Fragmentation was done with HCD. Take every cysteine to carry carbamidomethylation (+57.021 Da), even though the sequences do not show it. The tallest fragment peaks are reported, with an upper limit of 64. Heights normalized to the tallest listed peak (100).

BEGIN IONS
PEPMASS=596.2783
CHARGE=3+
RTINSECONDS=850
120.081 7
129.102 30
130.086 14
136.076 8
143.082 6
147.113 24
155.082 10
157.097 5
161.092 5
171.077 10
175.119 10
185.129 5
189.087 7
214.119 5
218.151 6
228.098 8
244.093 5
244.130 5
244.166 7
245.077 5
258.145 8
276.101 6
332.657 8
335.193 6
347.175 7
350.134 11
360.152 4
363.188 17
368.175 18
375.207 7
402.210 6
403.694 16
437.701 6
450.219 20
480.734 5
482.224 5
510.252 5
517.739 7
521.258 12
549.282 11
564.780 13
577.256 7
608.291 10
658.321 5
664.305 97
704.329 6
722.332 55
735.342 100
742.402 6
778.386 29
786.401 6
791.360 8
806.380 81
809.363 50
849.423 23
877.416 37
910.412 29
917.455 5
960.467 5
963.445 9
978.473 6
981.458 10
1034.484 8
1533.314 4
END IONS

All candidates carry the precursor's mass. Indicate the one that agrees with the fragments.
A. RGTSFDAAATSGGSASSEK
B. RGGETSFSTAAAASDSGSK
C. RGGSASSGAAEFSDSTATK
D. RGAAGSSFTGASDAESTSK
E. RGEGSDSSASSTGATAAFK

A; RGTSFDAAATSGGSASSEK.

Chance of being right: 0.99
Fragment annotation: 120.081 imm F, 129.102 y1-18, 130.086 y1-17, 143.082 internal AA, 147.113 y1, 161.092 internal TS-28, 171.077 internal TS-18, 189.087 internal TS, 214.119 internal AAA, 244.130 internal AAT, 258.145 y2-18, 332.657 b6^2, 350.134 internal SFD, 363.188 y3, 368.175 b7^2, 402.210 b4, 403.694 b8^2, 450.219 y4, 480.734 b10-18^2, 482.224 y11-18^2, 517.739 y12-18^2, 521.258 y5, 549.282 b5, 608.291 y6, 664.305 b6, 704.329 y8-18, 722.332 y8, 735.342 b7, 778.386 a8, 791.360 y9-18, 806.380 b8, 809.363 y9, 849.423 a9, 877.416 b9, 910.412 y10, 963.445 y11-18, 978.473 b10, 981.458 y11, 1034.484 y12-18